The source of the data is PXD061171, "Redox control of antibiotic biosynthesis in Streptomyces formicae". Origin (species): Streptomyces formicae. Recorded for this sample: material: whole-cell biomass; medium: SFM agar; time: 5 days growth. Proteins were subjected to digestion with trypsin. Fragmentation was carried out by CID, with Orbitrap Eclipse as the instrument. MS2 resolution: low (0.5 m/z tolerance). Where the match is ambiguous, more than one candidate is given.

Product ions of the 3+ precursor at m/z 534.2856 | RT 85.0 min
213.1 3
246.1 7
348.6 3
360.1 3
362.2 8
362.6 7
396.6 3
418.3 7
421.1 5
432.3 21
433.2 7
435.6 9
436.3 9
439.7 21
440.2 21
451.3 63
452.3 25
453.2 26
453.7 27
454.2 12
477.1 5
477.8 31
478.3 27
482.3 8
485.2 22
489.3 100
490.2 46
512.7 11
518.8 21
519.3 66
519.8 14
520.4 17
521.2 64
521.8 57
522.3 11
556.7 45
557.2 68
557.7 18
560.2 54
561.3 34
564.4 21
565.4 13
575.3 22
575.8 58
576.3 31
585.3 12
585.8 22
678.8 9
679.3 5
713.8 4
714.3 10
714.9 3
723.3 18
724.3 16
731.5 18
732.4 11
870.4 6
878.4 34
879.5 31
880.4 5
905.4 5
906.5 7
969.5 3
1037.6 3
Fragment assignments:
y2: 246.1
y6^2: 362.2
b1: 418.3
y3: 432.3
y3 iso1: 433.2
y7^2: 435.6
b5^2: 439.7
y4: 489.3
b2: 519.3
b6^2: 521.2
b7^2: 557.2
y5: 560.2
b8-H2O^2: 576.3
b8^2: 585.8
b9^2: 678.8
b10^2: 713.8
y6: 723.3
b4: 731.5
b4 iso1: 732.4
y7: 870.4
b5: 878.4
Sequence: (+304.21)-ITPDFYAGWAR
Confidence: 99%
Competing matches: -
Chemical formula: C70[13C]7H110N16[15N]2O19
Error: -1.3 ppm
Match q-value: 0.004
Source protein: Flagellar hook-length control protein FliK (KY5_7610, A0A291QM47)
Taxon: Streptomyces formicae
Termini: one end was not made by the enzyme
Residues whose order the peaks leave open: P3-D4